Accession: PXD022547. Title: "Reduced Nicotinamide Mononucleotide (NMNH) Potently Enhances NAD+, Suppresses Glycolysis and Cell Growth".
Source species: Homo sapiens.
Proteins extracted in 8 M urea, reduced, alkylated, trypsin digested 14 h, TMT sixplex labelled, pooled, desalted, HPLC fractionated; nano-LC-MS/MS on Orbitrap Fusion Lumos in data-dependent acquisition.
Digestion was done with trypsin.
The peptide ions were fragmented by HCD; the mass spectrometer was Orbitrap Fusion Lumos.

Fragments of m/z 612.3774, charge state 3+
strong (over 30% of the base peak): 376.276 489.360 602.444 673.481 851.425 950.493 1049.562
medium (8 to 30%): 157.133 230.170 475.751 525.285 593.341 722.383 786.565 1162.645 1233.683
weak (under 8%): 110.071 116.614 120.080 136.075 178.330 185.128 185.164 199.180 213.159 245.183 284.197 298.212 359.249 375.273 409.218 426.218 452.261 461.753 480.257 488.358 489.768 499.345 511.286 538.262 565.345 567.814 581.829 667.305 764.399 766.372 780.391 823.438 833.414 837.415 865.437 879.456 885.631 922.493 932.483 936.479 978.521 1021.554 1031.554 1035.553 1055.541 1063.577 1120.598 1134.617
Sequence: ALTGHLEEVVLALLK[+229.1629]
Assignment confidence: confident
Chemical formula: C82[13C]4H148N19[15N]O23 | Theoretical neutral mass: 1834.1131 Da | Cleavages seen: 11 of 14 | Protein match: Annexin A1 (ANXA1, P04083) | Location: 99-113 | Organism: Homo sapiens | Observed mass: 1834.110 Da
Interpreted peaks: 376.276 y1+, 489.360 y2+, 245.183 y2++, 602.444 y3+, 673.481 y4+, 786.565 y5+, 885.631 y6+, 185.128 b2+, 480.257 b5+, 593.341 b6+, 722.383 b7+, 851.425 b8+, 426.218 b8++, 950.493 b9+, 475.751 b9++, 1049.562 b10+, 525.285 b10++, 1162.645 b11+, 581.829 b11++, 1233.683 b12+, 359.249 y1-NH3+, 833.414 b8-H2O+, 932.483 b9-H2O+, 1031.554 b10-H2O+, 157.133 a2+, 452.261 a5+, 565.345 a6+, 922.493 a9+, 185.164 internal-VL-CO, 213.159 internal-VL, 284.197 internal-VLA, 298.212 internal-LAL, 409.218 internal-LTGH, 110.071 imm(H), 230.170 intact tag